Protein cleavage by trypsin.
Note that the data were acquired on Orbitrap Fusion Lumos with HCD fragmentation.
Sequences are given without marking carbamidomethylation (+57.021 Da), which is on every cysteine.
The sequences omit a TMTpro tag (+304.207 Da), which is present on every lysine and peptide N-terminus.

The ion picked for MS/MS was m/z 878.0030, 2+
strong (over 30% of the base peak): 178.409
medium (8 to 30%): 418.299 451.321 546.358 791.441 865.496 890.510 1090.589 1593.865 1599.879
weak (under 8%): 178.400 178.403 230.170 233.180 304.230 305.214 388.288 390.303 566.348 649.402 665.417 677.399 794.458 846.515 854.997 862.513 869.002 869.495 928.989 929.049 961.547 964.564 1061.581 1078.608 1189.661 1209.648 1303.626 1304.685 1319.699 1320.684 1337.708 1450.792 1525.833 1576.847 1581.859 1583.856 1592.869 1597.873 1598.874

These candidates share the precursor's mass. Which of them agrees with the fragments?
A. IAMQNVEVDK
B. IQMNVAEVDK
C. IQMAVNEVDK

B, sequence IQMNVAEVDK. b and y ions matched to peaks: 10 for A, 18 for B and 14 for C.

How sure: 0.99
Peak labels:
- 451.321: y1
- 418.299: b1
- 546.358: b2
- 791.441: b4
- 890.510: b5
- 865.496: y5
- 1090.589: b7
- 1304.685: b9
- 1337.708: y9
- 665.417: y3
- 305.214: whole tag
- 566.348: y2
- 961.547: b6
- 390.303: a1
- 794.458: y4
- 677.399: b3
- 1078.608: y7
- 1189.661: b8
- 1209.648: y8
- 964.564: y6
- 1320.684: y9-NH3
- 869.495: p-NH3^2+
- 862.513: a5
- 1061.581: y7-NH3
- 869.002: p-H2O^2+
- 1319.699: y9-H2O
- 649.402: a3